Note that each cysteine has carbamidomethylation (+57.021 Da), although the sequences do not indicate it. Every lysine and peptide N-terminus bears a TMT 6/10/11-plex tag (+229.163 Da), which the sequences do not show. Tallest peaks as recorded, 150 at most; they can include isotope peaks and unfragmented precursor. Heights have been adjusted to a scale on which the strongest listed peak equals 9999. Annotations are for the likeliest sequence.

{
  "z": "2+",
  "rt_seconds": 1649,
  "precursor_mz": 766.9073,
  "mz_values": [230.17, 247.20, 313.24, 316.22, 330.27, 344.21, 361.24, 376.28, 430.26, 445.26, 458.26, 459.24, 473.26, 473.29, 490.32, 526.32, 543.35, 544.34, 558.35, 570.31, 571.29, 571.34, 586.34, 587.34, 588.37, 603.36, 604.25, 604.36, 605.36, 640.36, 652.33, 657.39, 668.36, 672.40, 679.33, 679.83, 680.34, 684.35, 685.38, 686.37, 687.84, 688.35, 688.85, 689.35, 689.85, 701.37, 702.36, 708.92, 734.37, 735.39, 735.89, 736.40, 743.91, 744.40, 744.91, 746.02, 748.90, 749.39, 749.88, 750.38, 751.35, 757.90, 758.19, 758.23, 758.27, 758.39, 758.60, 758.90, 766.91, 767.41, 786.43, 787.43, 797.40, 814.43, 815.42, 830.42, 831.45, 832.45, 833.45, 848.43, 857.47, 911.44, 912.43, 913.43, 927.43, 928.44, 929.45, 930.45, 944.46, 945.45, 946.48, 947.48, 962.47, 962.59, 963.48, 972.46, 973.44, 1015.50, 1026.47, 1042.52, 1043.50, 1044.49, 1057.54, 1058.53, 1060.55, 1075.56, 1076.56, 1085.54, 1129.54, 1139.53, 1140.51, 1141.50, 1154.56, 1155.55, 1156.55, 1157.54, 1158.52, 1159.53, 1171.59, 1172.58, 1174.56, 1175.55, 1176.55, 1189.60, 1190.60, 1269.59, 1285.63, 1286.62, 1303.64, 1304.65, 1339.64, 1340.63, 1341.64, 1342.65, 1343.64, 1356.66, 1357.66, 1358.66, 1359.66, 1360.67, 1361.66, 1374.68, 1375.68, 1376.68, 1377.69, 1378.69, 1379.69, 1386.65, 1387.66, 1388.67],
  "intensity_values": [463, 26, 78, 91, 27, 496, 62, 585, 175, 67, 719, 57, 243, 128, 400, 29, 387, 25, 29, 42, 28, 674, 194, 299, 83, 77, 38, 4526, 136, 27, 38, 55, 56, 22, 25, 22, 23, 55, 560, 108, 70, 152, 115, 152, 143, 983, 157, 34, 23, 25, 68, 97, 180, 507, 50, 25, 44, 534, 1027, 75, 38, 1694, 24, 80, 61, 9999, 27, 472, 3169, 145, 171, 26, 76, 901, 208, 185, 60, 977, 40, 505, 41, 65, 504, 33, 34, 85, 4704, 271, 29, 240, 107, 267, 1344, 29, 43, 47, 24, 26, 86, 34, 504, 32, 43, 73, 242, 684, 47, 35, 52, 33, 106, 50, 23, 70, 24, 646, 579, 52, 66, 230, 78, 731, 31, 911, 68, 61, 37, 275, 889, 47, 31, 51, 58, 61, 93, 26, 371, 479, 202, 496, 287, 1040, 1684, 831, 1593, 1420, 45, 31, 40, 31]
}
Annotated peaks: 376.28 -> y1, 490.32 -> y2, 604.36 -> y3, 848.43 -> y5, 962.47 -> y6, 1075.56 -> y7, 1189.60 -> y8, 344.21 -> b1, 458.26 -> b2, 571.34 -> b3, 685.38 -> b4, 814.43 -> b5, 929.45 -> b6, 1043.50 -> b7, 1157.54 -> b8, 473.29 -> y2-NH3, 587.34 -> y3-NH3, 830.42 -> y5-H2O, 944.46 -> y6-H2O, 945.45 -> y6-NH3, 1057.54 -> y7-H2O, 1058.53 -> y7-NH3, 1171.59 -> y8-H2O, 1172.58 -> y8-NH3, 668.36 -> b4-NH3, 797.40 -> b5-NH3, 911.44 -> b6-H2O, 912.43 -> b6-NH3, 1026.47 -> b7-NH3, 1139.53 -> b8-H2O, 1140.51 -> b8-NH3, 316.22 -> a1, 430.26 -> a2, 543.35 -> a3, 657.39 -> a4, 786.43 -> a5, 1015.50 -> a7, 1129.54 -> a8, 757.90 -> precursor-H2O^2+, 758.39 -> precursor-NH3^2+, 766.91 -> precursor^2+, 230.17 -> whole tag, 605.36 -> y3 13C, 758.90 -> precursor-NH3^2+ 13C, 767.41 -> precursor^2+ 13C, 787.43 -> a5 13C, 913.43 -> b6-NH3 13C, 930.45 -> b6 13C, 963.48 -> y6 13C, 1076.56 -> y7 13C, 1141.50 -> b8-NH3 13C, 1190.60 -> y8 13C
Assignment: NNLNEDNNK (near certain)
PTMs: only the fixed ones | Theoretical neutral mass: 1531.7996 Da | Bonds covered: 8 of 8 | Stretches of unproven order: none

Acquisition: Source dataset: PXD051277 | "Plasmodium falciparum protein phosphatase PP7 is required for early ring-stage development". Species: Plasmodium falciparum 3D7. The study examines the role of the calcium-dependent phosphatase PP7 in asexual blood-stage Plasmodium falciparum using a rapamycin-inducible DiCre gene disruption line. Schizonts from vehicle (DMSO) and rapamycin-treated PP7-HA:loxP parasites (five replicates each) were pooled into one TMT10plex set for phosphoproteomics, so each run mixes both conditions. The sample: strain: 3D7 DiCre PP7-HA:loxP; material: schizonts (saponin-lysed parasite pellet); medium: RPMI 1640 with Albumax II in human erythrocytes; extract: SMOAC phosphopeptide enrichment, basic reversed-phase fractionation; tmt channels: vehicle (DMSO) vs rapamycin-induced PP7 disruption, 5 each; fraction: fraction 4. The peptides result from digestion with trypsin. Acquisition: CID on Orbitrap Eclipse.